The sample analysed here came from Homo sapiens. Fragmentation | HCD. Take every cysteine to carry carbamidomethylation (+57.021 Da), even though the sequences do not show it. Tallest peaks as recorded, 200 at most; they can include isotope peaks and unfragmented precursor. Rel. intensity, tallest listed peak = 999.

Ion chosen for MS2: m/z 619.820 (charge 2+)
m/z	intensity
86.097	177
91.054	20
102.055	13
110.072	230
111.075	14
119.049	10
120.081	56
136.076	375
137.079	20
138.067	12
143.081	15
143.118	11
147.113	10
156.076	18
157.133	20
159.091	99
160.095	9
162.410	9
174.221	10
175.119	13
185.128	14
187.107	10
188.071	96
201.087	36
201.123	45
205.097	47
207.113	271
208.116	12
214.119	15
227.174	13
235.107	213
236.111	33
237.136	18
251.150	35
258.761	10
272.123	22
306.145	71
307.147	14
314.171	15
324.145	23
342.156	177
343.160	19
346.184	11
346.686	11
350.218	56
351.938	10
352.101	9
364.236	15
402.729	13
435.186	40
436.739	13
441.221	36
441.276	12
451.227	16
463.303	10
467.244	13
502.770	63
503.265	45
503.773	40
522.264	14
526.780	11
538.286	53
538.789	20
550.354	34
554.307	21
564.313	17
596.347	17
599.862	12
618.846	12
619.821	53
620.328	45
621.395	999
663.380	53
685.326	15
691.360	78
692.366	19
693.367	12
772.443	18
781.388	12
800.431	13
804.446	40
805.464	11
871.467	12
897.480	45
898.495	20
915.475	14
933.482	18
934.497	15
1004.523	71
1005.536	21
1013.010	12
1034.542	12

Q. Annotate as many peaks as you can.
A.
  205.097 y1
  342.156 y2
  441.221 y3
  554.307 y4
  691.360 y5
  346.184 y5(2+)
  804.446 y6
  402.729 y6(2+)
  933.482 y7
  467.244 y7(2+)
  1004.523 y8
  502.770 y8(2+)
  538.286 y9(2+)
  235.107 b2
  306.145 b3
  435.186 b4
  685.326 b6
  897.480 b8
  1034.542 b9
  324.145 y2-18
  915.475 y7-18
  207.113 a2
  619.821 parent(2+)
  143.081 internal AA
  201.087 internal AE
  237.136 internal VH
  251.150 internal LH
  272.123 internal AAE
  314.171 internal AEL
  350.218 internal HLV
  364.236 internal LHL
  451.227 internal AELH
  463.303 internal LHLV
  86.097 immonium L/I
  102.055 immonium E
  110.072 immonium H
  136.076 immonium Y
  159.091 immonium W
  111.075 immonium H iso1
  137.079 immonium Y iso1
  160.095 immonium W iso1
  208.116 a2 iso1
  236.111 b2 iso1
  307.147 b3 iso1
  343.160 y2 iso1
  538.789 y9(2+) iso1
  620.328 parent(2+) iso1
  692.366 y5 iso1
  693.367 y5 iso2

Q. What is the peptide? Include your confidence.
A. YAAELHLVHW (99%)

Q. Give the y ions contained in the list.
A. y1, y2, y3, y4, y5, y6, y7, y8 and y9.

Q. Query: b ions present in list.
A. b2, b3, b4, b6, b8 and b9.

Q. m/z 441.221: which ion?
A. It is y3 at m/z 441.221: the last 3 residues (VHW), charge 1+.

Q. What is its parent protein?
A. Carbonic anhydrase 3 (CA3, P07451), residues 114 to 123; it is shared, with other genes numbering 1.